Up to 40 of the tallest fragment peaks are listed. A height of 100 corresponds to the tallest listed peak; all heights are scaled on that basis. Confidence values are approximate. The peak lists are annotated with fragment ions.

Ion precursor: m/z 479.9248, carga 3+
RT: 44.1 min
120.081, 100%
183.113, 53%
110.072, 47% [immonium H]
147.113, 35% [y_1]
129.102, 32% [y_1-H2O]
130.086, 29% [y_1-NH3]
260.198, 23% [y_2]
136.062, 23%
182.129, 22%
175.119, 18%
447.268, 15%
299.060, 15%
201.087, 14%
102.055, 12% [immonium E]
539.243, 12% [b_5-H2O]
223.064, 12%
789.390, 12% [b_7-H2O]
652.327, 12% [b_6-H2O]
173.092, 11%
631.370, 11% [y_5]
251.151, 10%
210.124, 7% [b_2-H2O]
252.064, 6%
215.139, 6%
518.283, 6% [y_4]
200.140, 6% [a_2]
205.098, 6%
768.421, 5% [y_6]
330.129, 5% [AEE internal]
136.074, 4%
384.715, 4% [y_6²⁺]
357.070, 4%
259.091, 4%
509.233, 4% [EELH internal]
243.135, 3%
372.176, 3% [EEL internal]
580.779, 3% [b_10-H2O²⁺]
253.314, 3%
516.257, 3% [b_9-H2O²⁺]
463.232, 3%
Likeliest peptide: QVAEELHLEEIK
Confidence: 90%
Chemical formula: C63H104N16O22 | Backbone bonds with an ion: 5 of 11 | Measured neutral mass: 1436.753 Da

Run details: Protease: trypsin.